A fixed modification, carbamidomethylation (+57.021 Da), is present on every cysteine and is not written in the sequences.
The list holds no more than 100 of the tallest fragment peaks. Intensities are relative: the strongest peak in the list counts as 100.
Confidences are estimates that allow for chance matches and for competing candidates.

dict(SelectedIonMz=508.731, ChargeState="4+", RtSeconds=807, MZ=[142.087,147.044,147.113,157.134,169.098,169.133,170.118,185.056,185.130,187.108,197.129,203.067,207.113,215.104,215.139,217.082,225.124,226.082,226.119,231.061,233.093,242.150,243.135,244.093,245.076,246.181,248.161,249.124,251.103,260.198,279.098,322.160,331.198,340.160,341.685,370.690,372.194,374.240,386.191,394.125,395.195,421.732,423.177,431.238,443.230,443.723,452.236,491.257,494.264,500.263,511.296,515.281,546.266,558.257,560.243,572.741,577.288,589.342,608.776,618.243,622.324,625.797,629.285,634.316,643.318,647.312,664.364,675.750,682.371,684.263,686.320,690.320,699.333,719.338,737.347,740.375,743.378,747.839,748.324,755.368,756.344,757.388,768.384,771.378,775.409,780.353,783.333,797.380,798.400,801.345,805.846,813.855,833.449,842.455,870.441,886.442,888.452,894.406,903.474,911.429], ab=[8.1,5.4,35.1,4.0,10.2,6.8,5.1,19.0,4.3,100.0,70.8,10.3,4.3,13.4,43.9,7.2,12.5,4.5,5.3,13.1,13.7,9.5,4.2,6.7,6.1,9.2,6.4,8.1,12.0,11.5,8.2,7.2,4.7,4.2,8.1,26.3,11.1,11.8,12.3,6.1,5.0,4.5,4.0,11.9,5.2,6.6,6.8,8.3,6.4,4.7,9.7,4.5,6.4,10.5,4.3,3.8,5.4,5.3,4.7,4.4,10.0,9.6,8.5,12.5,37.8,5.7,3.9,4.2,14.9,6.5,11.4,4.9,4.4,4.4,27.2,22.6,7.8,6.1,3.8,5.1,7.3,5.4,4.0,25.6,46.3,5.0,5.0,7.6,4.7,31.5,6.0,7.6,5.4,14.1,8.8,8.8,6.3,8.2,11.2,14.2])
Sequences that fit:
1) EIYDDENNKNDGNHNIK	confident
Modified residues: none
Molecular formula: C83H126N26O34
Intensity explained: 23%
Bonds covered: 12 of 16
Species: Plasmodium falciparum
Precursor neutral mass: 2030.895 Da
Peak labels: y1 = 147.11, a2 = 215.14, b2-H2O = 225.12, b2 = 243.14, y2 = 260.20, y6²⁺ = 341.69, y3 = 374.24, internal-YDD = 394.13, y4-NH3 = 494.26, y4 = 511.30, y10²⁺ = 577.29, b5-H2O = 618.24, y11-NH3²⁺ = 625.80, y11²⁺ = 634.32, y6 = 682.37, y12-NH3²⁺ = 690.32, y13-NH3²⁺ = 747.84, y13²⁺ = 756.34, y7-NH3 = 780.35, y7 = 797.38, y14²⁺ = 813.86, y8-NH3 = 894.41, y8 = 911.43

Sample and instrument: The sample was obtained from Plasmodium falciparum 3D7. Digestion of the proteins employed trypsin. Instrument = Q Exactive HF; fragmentation = HCD.